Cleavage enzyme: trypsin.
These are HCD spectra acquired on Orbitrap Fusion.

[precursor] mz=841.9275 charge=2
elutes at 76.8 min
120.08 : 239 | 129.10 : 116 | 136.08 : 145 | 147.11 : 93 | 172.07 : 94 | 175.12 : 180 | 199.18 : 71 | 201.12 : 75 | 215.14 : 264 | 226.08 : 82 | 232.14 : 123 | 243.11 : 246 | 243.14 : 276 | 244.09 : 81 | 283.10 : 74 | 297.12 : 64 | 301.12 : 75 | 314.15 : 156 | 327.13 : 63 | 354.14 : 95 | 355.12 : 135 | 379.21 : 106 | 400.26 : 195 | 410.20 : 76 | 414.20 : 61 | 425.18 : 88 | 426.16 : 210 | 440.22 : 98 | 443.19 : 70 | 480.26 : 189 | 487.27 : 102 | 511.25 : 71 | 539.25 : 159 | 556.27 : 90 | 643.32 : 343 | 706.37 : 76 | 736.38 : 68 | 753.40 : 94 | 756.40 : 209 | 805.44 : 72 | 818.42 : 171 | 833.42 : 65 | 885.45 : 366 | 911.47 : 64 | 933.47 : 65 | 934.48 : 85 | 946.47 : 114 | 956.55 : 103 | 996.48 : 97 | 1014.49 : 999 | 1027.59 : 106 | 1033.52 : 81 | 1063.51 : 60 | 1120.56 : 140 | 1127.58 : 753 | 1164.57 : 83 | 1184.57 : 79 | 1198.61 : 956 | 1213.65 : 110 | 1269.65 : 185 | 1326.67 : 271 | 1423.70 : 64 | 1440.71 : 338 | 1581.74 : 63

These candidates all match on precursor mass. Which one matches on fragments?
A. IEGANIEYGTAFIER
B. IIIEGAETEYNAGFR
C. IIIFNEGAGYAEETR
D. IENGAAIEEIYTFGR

Which one? D, IENGAAIEEIYTFGR.

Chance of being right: 99%
Fragment annotation:
| m/z | ion |
|---|---|
| 1014.49 | y8 |
| 1198.61 | y10 |
| 1127.58 | y9 |
| 885.45 | y7 |
| 643.32 | y5 |
| 1440.71 | y13 |
| 243.14 | b2 |
| 1326.67 | y12 |
| 215.14 | a2 |
| 243.11 | internal NGA |
| 120.08 | immonium F |
| 756.40 | y6 |
| 480.26 | y4 |
| 1269.65 | y11 |
| 175.12 | y1 |
| 539.25 | b6-NH3 |
| 314.15 | internal NGAA |
| 136.08 | immonium Y |
| 232.14 | y2 |
| 379.21 | y3 |
| 996.48 | y8-H2O |
| 172.07 | internal NG |
| 556.27 | b6 |
| 226.08 | internal EN-H2O |
| 244.09 | internal EN |
| 301.12 | internal ENG |
| 283.10 | internal ENG-H2O |
| 1423.70 | y13-NH3 |
| 414.20 | b4 |